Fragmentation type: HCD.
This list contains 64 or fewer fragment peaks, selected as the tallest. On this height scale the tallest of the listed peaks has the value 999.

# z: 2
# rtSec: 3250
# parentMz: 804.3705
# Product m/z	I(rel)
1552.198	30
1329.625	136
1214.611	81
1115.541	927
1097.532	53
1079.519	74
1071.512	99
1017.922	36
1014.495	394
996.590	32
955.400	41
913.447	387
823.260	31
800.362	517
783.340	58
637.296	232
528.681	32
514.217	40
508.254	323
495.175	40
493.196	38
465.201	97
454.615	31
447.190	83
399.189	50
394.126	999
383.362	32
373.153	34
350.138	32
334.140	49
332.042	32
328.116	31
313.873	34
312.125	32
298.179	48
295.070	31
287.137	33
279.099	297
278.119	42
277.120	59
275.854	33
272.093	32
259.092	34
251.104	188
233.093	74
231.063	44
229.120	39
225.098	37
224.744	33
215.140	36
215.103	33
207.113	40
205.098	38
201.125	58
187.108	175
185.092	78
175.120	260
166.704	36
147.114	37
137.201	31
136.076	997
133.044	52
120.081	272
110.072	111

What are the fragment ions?
175.120 is y1 +R, 508.254 is y4 +GFQ[Deamidated], 637.296 is y5 +E, 800.362 is y6 +Y, 913.447 is y7 +L, 1014.495 is y8 +T, 1115.541 is y9 +T, 1214.611 is y10 +V, 279.099 is b2 +YD, 394.126 is b3 +D, 493.196 is b4 +V, 287.137 is y2-NH3, 783.340 is y6-NH3, 1097.532 is y9-H2O, 251.104 is a2, 465.201 is a4, 187.108 is int. DV-CO, 201.125 is int. VT, 205.098 is int. GF, 215.103 is int. DV, 215.140 is int. TL, 231.063 is int. DD, 277.120 is int. FQ[Deamidated], 334.140 is int. EGF, 350.138 is int. YEG, 120.081 is immonium F, 136.076 is immonium Y

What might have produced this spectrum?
{"YDDVTTLYEGFQ[Deamidated]R": 0.99}

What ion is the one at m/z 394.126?
For m/z 394.126, the assignment is b3: the first 3 residues (YDD), charge 1+.

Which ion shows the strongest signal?
Assignment for m/z 394.126: b3, i.e. the first 3 residues (YDD), charge 1+.

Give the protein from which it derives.
Long-chain-fatty-acid--CoA ligase 1 (ACSL1, P33121), residues 86 to 98.

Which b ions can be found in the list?
b2, b3 and b4.